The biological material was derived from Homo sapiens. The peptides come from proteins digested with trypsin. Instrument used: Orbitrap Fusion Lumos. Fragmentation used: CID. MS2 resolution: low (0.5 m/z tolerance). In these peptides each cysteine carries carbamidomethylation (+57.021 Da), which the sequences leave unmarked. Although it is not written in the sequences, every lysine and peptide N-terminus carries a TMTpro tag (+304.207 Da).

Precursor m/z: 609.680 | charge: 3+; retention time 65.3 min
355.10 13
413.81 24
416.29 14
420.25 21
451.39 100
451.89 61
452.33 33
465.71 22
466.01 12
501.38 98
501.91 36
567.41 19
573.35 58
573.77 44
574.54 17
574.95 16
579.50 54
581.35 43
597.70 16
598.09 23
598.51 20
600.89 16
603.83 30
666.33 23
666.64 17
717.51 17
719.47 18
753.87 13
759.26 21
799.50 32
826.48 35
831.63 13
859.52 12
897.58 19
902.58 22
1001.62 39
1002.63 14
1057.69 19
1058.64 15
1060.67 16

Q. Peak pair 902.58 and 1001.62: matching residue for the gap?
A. The difference is 99.04, which corresponds to valine (V), residue mass 99.07.

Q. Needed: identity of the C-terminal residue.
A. K = lysine.

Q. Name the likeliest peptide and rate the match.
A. LADVQAVCSQK (99%)

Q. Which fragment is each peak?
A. y1 at 451.39, b7^2 at 501.38, b6^2 at 451.89, y2 at 579.50, b8^2 at 581.35, b7 at 1001.62, y4 at 826.48, parent-18^3 at 603.83, y4^2 at 413.81, y3 at 666.33, b6 at 902.58, b7 13C at 1002.63, b5^2 at 416.29, b5 at 831.63